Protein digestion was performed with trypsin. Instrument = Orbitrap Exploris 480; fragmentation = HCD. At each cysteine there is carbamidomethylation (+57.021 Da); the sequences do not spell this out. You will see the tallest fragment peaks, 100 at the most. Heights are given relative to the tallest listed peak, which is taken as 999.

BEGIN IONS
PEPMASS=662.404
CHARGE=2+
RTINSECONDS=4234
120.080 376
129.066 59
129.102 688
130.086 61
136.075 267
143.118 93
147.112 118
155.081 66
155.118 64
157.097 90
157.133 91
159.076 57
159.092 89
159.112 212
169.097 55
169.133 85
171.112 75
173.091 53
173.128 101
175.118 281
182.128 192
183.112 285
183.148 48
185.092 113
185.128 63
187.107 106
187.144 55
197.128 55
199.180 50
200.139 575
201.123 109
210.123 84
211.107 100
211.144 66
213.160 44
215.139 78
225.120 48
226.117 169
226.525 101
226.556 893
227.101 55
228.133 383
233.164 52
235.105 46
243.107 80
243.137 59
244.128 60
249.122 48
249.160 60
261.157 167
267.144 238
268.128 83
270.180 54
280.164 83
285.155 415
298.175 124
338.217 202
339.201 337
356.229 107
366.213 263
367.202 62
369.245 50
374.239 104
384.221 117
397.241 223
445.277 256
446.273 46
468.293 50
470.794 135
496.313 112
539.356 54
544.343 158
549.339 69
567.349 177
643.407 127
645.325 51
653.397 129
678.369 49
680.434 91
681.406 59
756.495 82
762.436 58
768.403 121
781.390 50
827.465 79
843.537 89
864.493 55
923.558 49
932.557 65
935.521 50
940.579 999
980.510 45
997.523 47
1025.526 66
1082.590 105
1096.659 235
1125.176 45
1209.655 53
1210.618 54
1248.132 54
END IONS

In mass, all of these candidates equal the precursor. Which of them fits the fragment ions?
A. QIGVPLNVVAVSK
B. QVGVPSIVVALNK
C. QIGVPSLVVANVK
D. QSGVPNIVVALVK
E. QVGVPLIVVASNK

QVGVPSIVVALNK, candidate B.

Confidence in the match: firm
Explained peaks: 129.102 y1-H2O, 130.086 y1-NH3, 147.112 y1, 200.139 a2, 210.123 b2-H2O, 211.107 b2-NH3, 228.133 b2, 244.128 y2-NH3, 261.157 y2, 267.144 b3-H2O, 268.128 b3-NH3, 270.180 internal VVA, 280.164 internal PSI-H2O, 285.155 b3, 298.175 internal PSI, 356.229 y3-H2O, 366.213 b4-H2O, 367.202 b4-NH3, 374.239 y3, 384.221 b4, 397.241 internal VPSI, 445.277 y4, 470.794 y9++, 496.313 internal PSIVV, 544.343 y5, 567.349 internal PSIVVA, 643.407 y6, 653.397 p-H2O++, 756.495 y7, 762.436 b8-H2O, 843.537 y8, 923.558 y9-NH3, 932.557 b10-H2O, 940.579 y9, 1096.659 y11